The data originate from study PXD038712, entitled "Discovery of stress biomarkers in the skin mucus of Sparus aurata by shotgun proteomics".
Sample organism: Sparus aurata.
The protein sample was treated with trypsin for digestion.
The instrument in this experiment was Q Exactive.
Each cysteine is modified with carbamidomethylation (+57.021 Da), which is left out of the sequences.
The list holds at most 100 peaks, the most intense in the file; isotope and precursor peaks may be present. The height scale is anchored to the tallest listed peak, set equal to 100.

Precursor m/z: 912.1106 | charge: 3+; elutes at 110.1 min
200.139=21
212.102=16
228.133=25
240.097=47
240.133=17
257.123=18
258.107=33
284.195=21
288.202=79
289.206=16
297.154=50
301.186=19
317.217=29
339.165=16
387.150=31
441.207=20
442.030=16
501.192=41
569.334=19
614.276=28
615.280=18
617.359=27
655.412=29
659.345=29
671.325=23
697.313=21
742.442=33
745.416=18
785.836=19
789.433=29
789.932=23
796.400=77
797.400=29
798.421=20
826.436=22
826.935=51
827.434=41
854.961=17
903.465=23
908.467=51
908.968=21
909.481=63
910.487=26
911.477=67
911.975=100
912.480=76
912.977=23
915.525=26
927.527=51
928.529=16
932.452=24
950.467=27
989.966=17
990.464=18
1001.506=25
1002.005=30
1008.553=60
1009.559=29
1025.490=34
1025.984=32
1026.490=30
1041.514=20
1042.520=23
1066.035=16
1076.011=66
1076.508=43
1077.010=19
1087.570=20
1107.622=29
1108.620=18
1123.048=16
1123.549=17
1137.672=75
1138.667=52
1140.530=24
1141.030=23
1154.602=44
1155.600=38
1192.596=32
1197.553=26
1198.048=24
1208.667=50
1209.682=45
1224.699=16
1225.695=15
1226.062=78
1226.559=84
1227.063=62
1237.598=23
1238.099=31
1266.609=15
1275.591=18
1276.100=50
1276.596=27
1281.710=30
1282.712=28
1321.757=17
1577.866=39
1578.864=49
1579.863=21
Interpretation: ALVGNETADELRCSMGDAVQTGQALK (99%)
Modifications: only the fixed ones
Theoretical neutral mass: 2733.3062 Da
Precursor mass error: +1.4 ppm
Bonds covered: 12 of 25
Labelled peaks:
b3	284.195
y6	617.359
y7	745.416
y9	915.525
y17++	932.452
y18++	989.966
y18++ M+1	990.464
y19++	1025.490
y19++ M+1	1025.984
y19++ M+2	1026.490
y20++	1076.011
y20++ M+1	1076.508
y20++ M+2	1077.010
y11	1087.570
y21++	1140.530
y21++ M+1	1141.030
y22++	1197.553
y22++ M+1	1198.048
y23++	1226.062
y23++ M+1	1226.559
y23++ M+2	1227.063
y24++	1275.591
y24++ M+1	1276.100
y24++ M+2	1276.596
Further peaks fit a co-eluting peptide: QVQKPPMTMIPAQGSPLGQSPQLGLK/3 at m/z 911.16, with b2 228.133, y3 317.217, y6 655.412, y7 742.442, y9 927.527, b9 1041.514, b10 1154.602, y13 1281.710, y16 1577.866